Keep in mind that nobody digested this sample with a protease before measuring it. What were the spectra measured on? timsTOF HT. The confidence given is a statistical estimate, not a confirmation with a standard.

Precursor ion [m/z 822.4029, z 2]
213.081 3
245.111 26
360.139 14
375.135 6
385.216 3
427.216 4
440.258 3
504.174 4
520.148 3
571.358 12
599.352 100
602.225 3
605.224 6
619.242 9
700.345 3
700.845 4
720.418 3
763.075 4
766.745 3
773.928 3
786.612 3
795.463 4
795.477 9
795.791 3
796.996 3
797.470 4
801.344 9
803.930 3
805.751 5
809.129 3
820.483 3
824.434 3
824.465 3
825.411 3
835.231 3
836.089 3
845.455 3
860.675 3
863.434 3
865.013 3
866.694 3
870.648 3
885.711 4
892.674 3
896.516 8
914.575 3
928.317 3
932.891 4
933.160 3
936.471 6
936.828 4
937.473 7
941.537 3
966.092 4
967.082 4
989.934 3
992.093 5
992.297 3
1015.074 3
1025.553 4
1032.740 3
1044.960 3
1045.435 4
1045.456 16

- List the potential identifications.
  RDLTIPVTEMQDPE, very strong

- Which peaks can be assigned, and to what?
  245.11 -> y2 | 360.14 -> y3 | 375.14 -> int. MQD | 385.22 -> b3 | 427.22 -> int. PVTE | 440.26 -> b8-NH3^2+ | 504.17 -> int. EMQD | 571.36 -> a5 | 599.35 -> b5 | 619.24 -> y5 | 700.35 -> b12^2+ | 700.85 -> b12^2+ iso1 | 795.48 -> b7 | 896.52 -> b8 | 1025.55 -> b9 | 1045.46 -> y9

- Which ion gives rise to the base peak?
  m/z: 599.352 | Ion: b5 | Description: the first 5 residues (RDLTI), charge 1+